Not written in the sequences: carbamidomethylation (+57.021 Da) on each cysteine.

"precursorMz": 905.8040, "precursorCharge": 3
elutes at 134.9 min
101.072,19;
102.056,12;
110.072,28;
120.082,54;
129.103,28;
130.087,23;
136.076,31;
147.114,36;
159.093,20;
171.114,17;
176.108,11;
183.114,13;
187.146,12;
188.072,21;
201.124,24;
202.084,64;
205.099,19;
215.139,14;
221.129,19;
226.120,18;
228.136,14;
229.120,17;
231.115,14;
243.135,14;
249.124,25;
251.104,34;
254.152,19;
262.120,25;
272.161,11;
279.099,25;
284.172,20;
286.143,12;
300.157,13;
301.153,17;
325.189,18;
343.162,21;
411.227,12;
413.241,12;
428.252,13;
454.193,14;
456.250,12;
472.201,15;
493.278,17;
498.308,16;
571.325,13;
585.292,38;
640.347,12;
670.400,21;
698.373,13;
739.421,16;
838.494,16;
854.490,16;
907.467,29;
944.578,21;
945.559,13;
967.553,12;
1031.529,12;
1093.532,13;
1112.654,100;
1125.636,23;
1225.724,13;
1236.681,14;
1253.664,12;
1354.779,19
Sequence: FTITNQSVDLDEVQGTIEQVTIHK
Conf.: fairly high, 90%
Other contenders: none close
Mods: none | Formula: C118H191N31O42 | Bonds covered: 8 of 23 | Measured neutral mass: 2714.390 Da | Residues the ladder does not order: F1-T2, I3-V13, G15-T16, E18-V20, T21-I22
Assigned peaks:
  101.072 imm(Q)
  102.056 imm(E)
  110.072 imm(H)
  120.082 imm(F)
  129.103 y1-H2O
  130.087 y1-NH3
  147.114 y1
  221.129 a2
  231.115 b2-H2O
  249.124 b2
  254.152 internal-GTI-H2O
  272.161 internal-GTI
  284.172 y2
  498.308 y4
  854.490 y7
  967.553 y8
  1125.636 y10
  1236.681 y11-NH3
  1253.664 y11

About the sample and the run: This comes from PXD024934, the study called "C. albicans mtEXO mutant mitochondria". Material from Candida albicans was analysed. Recorded for this sample: material: isolated mitochondria; extract: FASP trypsin digest. Protease for the digest: trypsin. Peptides were fragmented with HCD and the spectra were recorded on LTQ Orbitrap Elite.